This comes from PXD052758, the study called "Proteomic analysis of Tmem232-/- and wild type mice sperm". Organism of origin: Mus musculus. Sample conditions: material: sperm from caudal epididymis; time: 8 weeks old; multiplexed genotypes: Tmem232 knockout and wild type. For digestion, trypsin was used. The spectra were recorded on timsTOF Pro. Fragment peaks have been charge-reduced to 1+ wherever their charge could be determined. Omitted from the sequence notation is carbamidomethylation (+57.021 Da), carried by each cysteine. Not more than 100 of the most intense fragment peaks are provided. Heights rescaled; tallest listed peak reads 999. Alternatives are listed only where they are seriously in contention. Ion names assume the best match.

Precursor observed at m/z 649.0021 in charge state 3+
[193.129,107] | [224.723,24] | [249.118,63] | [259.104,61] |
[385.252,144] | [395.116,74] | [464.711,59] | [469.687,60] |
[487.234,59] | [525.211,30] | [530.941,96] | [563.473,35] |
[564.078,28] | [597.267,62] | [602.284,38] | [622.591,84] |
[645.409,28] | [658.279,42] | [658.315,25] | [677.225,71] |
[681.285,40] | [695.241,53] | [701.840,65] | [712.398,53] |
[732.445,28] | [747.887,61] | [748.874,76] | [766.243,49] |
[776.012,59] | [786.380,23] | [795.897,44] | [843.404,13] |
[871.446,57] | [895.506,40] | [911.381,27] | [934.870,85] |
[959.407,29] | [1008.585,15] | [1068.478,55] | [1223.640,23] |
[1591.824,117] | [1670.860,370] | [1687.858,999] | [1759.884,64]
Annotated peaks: [(385.252, "y3 +PLR"), (193.129, "y3(2+)"), (645.409, "y5 +FI"), (732.445, "y6 +S"), (895.506, "y7 +Y"), (1008.585, "y8 +I"), (795.897, "y13(2+)"), (1687.858, "y14 +P"), (1670.860, "y14-17"), (871.446, "y15-17(2+)")]
Matches:
1. SVAPPCSTHIYSFIPLR, strong, 90%
Modified residues: only the fixed ones
Molecular formula: C89H137N23O24S
Precursor error: -4.3 ppm
Protein: Sperm head and tail associated protein (Nsun4, C4P6S0)
Observed mass: 1943.984 Da
Residues whose order the peaks leave open: S1-A3, P5-H9, F13-I14, P15-R17